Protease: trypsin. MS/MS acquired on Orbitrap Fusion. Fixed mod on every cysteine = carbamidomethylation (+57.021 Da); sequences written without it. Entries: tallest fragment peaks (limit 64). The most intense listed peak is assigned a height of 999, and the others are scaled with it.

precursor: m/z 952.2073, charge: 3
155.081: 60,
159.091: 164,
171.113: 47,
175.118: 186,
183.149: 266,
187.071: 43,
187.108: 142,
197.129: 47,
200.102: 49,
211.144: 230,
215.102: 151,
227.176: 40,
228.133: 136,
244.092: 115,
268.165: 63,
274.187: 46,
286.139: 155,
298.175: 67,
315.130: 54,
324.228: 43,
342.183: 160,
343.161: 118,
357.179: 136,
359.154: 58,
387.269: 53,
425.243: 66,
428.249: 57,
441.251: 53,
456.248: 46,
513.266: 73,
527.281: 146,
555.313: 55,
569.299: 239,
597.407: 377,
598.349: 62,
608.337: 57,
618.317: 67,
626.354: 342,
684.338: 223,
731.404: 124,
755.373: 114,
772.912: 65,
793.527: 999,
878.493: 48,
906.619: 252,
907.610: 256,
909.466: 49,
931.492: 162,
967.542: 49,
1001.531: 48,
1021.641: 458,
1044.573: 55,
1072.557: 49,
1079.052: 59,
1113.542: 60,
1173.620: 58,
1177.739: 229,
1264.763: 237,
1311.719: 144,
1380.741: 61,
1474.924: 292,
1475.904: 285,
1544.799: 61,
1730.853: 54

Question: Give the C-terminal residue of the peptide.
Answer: R, that is, arginine.

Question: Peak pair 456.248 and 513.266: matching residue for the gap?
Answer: The gap is 57.018, which matches glycine (G), residue mass 57.021.

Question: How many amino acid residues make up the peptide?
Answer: It contains 28 residues.

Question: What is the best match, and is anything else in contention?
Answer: AVGEVGIPIMVQDAPLSGVDLPVPLLVR (confidence 99%)

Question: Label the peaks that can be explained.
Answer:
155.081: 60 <n/a>,
159.091: 164 <n/a>,
171.113: 47 <b2>,
175.118: 186 <y1>,
183.149: 266 <int. IP-CO>,
187.071: 43 <int. GE>,
187.108: 142 <int. VD-CO>,
197.129: 47 <int. PV>,
200.102: 49 <n/a>,
211.144: 230 <int. IP>,
215.102: 151 <int. VD>,
227.176: 40 <int. LL>,
228.133: 136 <b3>,
244.092: 115 <int. QD>,
268.165: 63 <int. GIP>,
274.187: 46 <y2>,
286.139: 155 <int. VGE>,
298.175: 67 <int. PLS>,
315.130: 54 <int. QDA>,
324.228: 43 <int. IPI>,
342.183: 160 <int. PIM>,
343.161: 118 <int. VQD>,
357.179: 136 <b4>,
359.154: 58 <int. SGVD>,
387.269: 53 <y3>,
425.243: 66 <int. VDLP>,
428.249: 57 <a5>,
441.251: 53 <int. PIMV>,
456.248: 46 <b5>,
513.266: 73 <b6>,
527.281: 146 <n/a>,
555.313: 55 <n/a>,
569.299: 239 <n/a>,
597.407: 377 <y5>,
598.349: 62 <n/a>,
608.337: 57 <b7-H2O>,
618.317: 67 <n/a>,
626.354: 342 <b7>,
684.338: 223 <int. PIMVQD>,
731.404: 124 <n/a>,
755.373: 114 <n/a>,
772.912: 65 <n/a>,
793.527: 999 <y7>,
878.493: 48 <n/a>,
906.619: 252 <y8>,
907.610: 256 <n/a>,
909.466: 49 <n/a>,
931.492: 162 <n/a>,
967.542: 49 <b10>,
1001.531: 48 <n/a>,
1021.641: 458 <y9>,
1044.573: 55 <n/a>,
1072.557: 49 <n/a>,
1079.052: 59 <n/a>,
1113.542: 60 <n/a>,
1173.620: 58 <n/a>,
1177.739: 229 <y11>,
1264.763: 237 <y12>,
1311.719: 144 <n/a>,
1380.741: 61 <b14>,
1474.924: 292 <y14>,
1475.904: 285 <n/a>,
1544.799: 61 <n/a>,
1730.853: 54 <n/a>

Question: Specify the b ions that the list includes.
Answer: b2, b3, b4, b5, b6, b7, b10 and b14.

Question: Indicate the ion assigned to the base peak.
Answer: m/z 793.527, ion y7, the last 7 residues (PVPLLVR), charge 1+.